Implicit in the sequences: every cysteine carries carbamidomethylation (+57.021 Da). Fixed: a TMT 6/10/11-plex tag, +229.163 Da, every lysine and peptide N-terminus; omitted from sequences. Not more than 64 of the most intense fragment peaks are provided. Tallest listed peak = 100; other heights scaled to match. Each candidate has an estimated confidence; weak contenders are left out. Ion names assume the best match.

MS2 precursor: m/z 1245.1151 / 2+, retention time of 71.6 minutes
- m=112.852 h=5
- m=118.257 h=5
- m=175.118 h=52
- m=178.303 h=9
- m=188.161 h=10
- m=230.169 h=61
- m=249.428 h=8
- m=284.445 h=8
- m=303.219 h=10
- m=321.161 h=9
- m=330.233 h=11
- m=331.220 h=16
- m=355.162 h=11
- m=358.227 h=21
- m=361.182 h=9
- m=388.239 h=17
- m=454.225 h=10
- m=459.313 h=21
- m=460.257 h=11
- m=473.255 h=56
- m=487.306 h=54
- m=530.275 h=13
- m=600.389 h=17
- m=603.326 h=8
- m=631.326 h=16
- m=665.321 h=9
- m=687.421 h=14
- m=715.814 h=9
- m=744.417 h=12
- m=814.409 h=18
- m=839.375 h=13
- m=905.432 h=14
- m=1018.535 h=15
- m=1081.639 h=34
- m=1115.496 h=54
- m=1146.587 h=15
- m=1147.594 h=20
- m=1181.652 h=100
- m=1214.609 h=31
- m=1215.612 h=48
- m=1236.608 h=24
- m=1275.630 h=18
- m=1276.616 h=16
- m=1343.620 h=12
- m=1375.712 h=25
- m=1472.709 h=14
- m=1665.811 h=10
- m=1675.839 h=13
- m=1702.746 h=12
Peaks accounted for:
175.118 y1
230.169 intact tag
330.233 a1
355.162 internal PQE
358.227 b1
361.182 y3
460.257 y4
473.255 b2
530.275 b3
631.326 b4
744.417 b5
814.409 y7
1146.587 b8
1147.594 b8 isotope
1214.609 y11
1236.608 prec-NH3 2+
1275.630 b9
1472.709 y13
1675.839 b13
Candidate: QDGTLCLQ[+0.9840]EPGVFPQEVADR
Conf.: high
Modified residues: deamidation on Q8
Chemical formula: C104[13C]4H170N27[15N]O37S
Theoretical neutral mass: 2488.2107 Da
Precursor error: +2.0 ppm
Bond coverage: 12 of 19
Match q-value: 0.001

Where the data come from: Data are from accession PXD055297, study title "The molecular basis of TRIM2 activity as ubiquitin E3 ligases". The study's record names Homo sapiens and Mus musculus. Protease: trypsin. These are HCD spectra.